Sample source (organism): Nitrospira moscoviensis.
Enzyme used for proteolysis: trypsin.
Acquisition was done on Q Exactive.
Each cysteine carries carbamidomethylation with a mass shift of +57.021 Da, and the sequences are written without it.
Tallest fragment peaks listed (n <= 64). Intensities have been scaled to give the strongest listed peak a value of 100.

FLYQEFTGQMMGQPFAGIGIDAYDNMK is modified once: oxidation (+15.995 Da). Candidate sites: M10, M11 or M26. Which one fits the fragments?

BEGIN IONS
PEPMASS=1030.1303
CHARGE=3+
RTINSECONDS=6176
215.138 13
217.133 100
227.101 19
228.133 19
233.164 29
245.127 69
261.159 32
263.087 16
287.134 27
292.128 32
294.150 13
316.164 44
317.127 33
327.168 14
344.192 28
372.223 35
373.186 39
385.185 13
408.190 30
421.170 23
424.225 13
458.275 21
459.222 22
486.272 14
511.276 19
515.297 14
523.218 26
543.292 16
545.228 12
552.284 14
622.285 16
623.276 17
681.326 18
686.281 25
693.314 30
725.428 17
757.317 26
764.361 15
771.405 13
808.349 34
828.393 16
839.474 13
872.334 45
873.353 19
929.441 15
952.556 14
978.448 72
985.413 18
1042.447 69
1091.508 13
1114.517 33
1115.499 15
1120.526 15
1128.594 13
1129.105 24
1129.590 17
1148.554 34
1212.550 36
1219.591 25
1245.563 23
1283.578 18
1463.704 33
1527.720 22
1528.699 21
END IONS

The site is M26: FLYQEFTGQMMGQPFAGIGIDAYDNM(+15.99)K. y7 at 872.334, y9 at 1042.447 and y11 at 1212.550 can be explained by M26 but not by M11. The assignment to M26 agrees with y7 at 872.334, y9 at 1042.447 and y11 at 1212.550, while the assignment to M10 does not.

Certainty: 99%
Assigned peaks:
- 228.133: int. GIG
- 233.164: a2
- 261.159: b2
- 287.134: int. TGQ
- 294.150: y2
- 316.164: int. PFA
- 317.127: int. GQM
- 344.192: y3-CH4SO
- 373.186: int. QPF
- 408.190: y3
- 421.170: int. YQE
- 424.225: b3
- 459.222: y4-CH4SO
- 486.272: int. PFAGI
- 523.218: y4
- 543.292: int. PFAGIG
- 552.284: b4
- 622.285: y5-CH4SO
- 681.326: b5
- 686.281: y5
- 757.317: y6
- 764.361: y14²⁺
- 808.349: y7-CH4SO
- 828.393: b6
- 872.334: y7
- 929.441: b7
- 978.448: y9-CH4SO
- 985.413: y8
- 1042.447: y9
- 1114.517: b9
- 1148.554: y11-CH4SO
- 1212.550: y11
- 1219.591: y12-CH4SO
- 1245.563: b10
- 1283.578: y12
- 1527.720: y14